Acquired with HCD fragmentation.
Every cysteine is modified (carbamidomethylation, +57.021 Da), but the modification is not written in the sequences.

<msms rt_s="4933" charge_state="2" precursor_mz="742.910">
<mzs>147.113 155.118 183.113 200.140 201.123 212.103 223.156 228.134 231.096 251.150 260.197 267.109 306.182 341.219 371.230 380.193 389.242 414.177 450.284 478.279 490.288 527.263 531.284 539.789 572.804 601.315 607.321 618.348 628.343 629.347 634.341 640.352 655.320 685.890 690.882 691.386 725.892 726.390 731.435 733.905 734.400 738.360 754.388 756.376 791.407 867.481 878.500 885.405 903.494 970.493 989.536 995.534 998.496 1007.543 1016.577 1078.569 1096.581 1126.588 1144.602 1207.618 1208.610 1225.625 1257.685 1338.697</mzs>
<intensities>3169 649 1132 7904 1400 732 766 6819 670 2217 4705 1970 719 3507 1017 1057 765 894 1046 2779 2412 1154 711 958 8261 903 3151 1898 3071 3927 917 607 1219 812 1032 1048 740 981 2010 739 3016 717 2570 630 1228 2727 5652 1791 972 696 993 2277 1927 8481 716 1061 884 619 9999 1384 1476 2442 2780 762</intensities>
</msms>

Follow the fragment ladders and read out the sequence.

The precursor at m/z 742.910 with charge 2+ has a neutral mass of 1483.805 Da.

y series, C-terminal end first, starting from the mass of water plus a proton (19.018):
y1 147.113: +128.095 = K
y2 260.197: +113.084 = L/I
y3 389.242: +129.045 = E
y4 490.288: +101.046 = T
y5 618.348: +128.060 = Q
y6 731.435: +113.087 = L/I
y7 878.500: +147.065 = F
y8 1007.543: +129.043 = E
y9 1144.602: +137.059 = H
y10 1257.685: +113.083 = L/I
From the last y ion to the intact peptide (MH+): 227.13 = a mass that would fit A + R, or L/I + N, or Q + V

b series, N-terminal end first, starting from the mass of a proton (1.007):
b2 228.134: +227.127 = a mass that would fit A + R, or L/I + N, or Q + V
b3 341.219: +113.085 = L/I
b4 478.279: +137.060 = H
b5 607.321: +129.042 = E
b6 754.388: +147.067 = F
b7 867.481: +113.093 = L/I
b8 995.534: +128.053 = Q
b9 1096.581: +101.047 = T
b10 1225.625: +129.044 = E
b11 1338.697: +113.072 = L/I
Spacing between the final b ion and MH+ minus water: 128.11 = K

From these steps alone: [gap 227.127]LHEFLQTELK. Leu and Ile weigh the same, so both are written L.

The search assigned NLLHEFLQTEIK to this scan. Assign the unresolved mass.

Gap 227.127 -> NL (227.127)
Total: 1483.803 Da calculated, 1483.805 Da from the precursor.

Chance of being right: 99%
Fragment ions: {"y1+": 147.113, "a2+": 200.140, "internal-LH-CO": 223.156, "b2+": 228.134, "internal-TE": 231.096, "internal-LH": 251.150, "y2+": 260.197, "internal-HE": 267.109, "b3+": 341.219, "y3-H2O+": 371.230, "internal-LHE": 380.193, "y3+": 389.242, "internal-HEF": 414.177, "a4+": 450.284, "b4+": 478.279, "y4+": 490.288, "internal-LHEF": 527.263, "b9-H2O++": 539.789, "y9++": 572.804, "y5-NH3+": 601.315, "b5+": 607.321, "y5+": 618.348, "y10++": 629.347, "y11++": 685.890, "a6+": 726.390, "y6+": 731.435, "precursor-H2O++": 733.905, "precursor-NH3++": 734.400, "b6+": 754.388, "b7+": 867.481, "y7+": 878.500, "y8-H2O+": 989.536, "b8+": 995.534, "y8+": 1007.543, "b9-H2O+": 1078.569, "b9+": 1096.581, "y9-H2O+": 1126.588, "y9+": 1144.602, "b10-H2O+": 1207.618, "b10+": 1225.625, "y10+": 1257.685, "b11+": 1338.697}